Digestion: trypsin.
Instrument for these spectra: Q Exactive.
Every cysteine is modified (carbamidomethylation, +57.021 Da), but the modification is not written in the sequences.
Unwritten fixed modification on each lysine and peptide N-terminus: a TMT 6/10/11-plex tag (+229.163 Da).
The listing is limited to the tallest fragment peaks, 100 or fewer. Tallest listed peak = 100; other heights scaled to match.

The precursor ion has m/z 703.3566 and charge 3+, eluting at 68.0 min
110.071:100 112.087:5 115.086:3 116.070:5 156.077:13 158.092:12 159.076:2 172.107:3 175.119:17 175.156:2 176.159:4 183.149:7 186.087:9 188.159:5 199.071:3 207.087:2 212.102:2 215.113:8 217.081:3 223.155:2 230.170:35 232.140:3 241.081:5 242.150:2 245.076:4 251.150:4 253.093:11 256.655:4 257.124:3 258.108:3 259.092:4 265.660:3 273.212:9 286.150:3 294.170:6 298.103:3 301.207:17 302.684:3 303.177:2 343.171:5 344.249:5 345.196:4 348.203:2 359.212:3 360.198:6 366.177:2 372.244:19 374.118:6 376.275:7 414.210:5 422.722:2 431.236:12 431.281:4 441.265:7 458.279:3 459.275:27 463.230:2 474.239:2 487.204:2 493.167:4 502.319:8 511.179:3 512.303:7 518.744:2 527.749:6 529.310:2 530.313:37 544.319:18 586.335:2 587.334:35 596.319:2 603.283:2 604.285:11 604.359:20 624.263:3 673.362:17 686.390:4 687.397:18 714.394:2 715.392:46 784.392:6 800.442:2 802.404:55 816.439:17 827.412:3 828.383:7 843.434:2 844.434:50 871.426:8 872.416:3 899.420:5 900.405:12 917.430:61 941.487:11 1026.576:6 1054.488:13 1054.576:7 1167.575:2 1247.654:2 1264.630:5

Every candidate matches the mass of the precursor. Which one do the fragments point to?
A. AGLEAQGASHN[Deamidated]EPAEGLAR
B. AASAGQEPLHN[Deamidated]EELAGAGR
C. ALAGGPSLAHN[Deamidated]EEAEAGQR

B fits best.

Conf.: 0.99
Marked peaks: 110.071: Imm-H; 112.087: Imm-R-17; 158.092: y1-17; 159.076: int(AS); 175.119: y1; 186.087: int(GQ); 215.113: y2-17; 217.081: int(N[Deamidated]E-28); 223.155: int(LH-28); 230.170: cleaved tag; 232.140: y2; 241.081: int(EE-18); 242.150: int(LAG); 245.076: int(N[Deamidated]E); 251.150: int(LH); 253.093: int(HN[Deamidated]); 257.124: int(AGQ); 258.108: int(QE); 259.092: int(EE); 273.212: a1; 286.150: y3-17; 301.207: b1; 303.177: y3; 343.171: y4-17; 344.249: a2; 348.203: int(PLH); 360.198: y4; 366.177: int(LHN[Deamidated]); 372.244: b2; 374.118: int(N[Deamidated]EE); 414.210: y5-17; 431.236: y5; 431.281: a3; 441.265: b3-18; 459.275: b3; 463.230: int(PLHN[Deamidated]); 487.204: int(N[Deamidated]EEL); 502.319: a4; 511.179: int(HN[Deamidated]EE); 512.303: b4-18; 518.744: y10-18^2+; 527.749: y10^2+; 530.313: b4; 544.319: y6; 587.334: b5; 596.319: b10^2+; 673.362: y7; 687.397: a6; 715.392: b6; 784.392: y8-18; 802.404: y8; 816.439: a7; 827.412: b7-17; 844.434: b7; 899.420: y9-18; 900.405: y9-17; 917.430: y9; 941.487: b8; 1026.576: a9; 1054.488: y10; 1054.576: b9; 1167.575: y11; 1264.630: y12